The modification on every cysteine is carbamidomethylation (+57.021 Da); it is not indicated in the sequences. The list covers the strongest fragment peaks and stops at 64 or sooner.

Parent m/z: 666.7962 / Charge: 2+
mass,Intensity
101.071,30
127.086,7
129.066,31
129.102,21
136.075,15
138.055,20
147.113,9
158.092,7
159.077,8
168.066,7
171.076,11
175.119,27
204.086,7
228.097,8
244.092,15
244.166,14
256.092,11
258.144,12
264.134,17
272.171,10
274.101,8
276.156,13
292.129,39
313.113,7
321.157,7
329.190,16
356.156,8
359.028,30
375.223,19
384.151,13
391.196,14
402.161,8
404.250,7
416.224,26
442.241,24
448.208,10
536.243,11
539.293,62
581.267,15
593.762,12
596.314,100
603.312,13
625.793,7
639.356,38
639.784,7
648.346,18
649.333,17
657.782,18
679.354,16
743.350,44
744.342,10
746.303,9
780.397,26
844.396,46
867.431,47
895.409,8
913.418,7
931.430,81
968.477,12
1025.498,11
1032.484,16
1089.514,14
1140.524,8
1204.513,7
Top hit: GADGTSTM[+15.9949]GPP[+15.9949]GPR
ID confidence: highly likely, 90%
Share of listed intensity explained: 59%
Cleavages seen: 12 of 13
Protein match: Collagen alpha-1(XV) chain (Col15a1, O35206)
Organism: Mus musculus
Observed mass: 1331.578 Da
Residues whose order the peaks leave open: G1-A2
Ion assignments:
- 175.119: y1
- 272.171: y2
- 329.190: y3
- 442.241: y4
- 539.293: y5
- 596.314: y6
- 743.350: y7
- 844.396: y8
- 931.430: y9
- 1032.484: y10
- 1204.513: y12
- 129.066: b2
- 244.092: b3
- 402.161: b5
- 158.092: y1-NH3
- 679.354: y7-CH4SO
- 780.397: y8-CH4SO
- 867.431: y9-CH4SO
- 913.418: y9-H2O
- 968.477: y10-CH4SO
- 1025.498: y11-CH4SO
- 536.243: y11-H2O++
- 1140.524: y12-CH4SO
- 593.762: y12-H2O++
- 384.151: b5-H2O
- 101.071: a2
- 159.077: int. GT
- 171.076: int. P[+15.9949]G
- 256.092: int. DGT-H2O
- 274.101: int. DGT

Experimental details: Sample: Mus musculus. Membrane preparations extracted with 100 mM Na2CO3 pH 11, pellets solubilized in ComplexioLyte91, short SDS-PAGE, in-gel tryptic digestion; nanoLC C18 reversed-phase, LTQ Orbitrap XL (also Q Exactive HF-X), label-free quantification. Experimental condition: genotype: wild type; material: bladder; extract: integral membrane fraction (carbonate-extracted); time: adult. The proteins were cleaved with trypsin.